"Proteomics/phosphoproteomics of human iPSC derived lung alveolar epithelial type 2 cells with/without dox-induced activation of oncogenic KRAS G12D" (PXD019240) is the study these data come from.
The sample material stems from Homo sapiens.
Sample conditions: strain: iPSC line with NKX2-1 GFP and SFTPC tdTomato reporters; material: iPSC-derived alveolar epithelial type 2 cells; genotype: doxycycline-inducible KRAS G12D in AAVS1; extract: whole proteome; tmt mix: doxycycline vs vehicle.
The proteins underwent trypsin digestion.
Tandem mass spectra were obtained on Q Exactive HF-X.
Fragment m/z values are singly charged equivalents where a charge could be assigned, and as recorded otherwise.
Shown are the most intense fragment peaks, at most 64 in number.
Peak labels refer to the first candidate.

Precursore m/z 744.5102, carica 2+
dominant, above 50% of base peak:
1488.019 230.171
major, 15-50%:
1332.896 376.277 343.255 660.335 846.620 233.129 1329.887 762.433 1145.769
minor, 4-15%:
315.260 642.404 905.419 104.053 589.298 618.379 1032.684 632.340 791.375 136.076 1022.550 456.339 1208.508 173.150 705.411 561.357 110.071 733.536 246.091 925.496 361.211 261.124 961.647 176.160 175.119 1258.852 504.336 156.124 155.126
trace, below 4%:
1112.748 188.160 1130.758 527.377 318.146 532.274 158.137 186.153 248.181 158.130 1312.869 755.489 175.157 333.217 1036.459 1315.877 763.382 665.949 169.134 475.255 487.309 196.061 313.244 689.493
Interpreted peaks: y1 (376.277), y2 (733.536), y3 (846.620), y4 (961.647), y5 (1032.684), y6 (1145.769), b1 (343.255), b2 (456.339), b3 (527.377), b4 (642.404), b5 (755.489), b6 (1112.748), a1 (315.260), prec (1488.019), cleaved tag (230.171)
Proposed sequence: [TMT6plex]-LLADLK[TMT6plex]K[TMT6plex]
Estimated confidence: 50%
Other candidates: [TMT6plex]-IIADIK[TMT6plex]K[TMT6plex] (confidence 50%)
Measured neutral mass: 1487.006 Da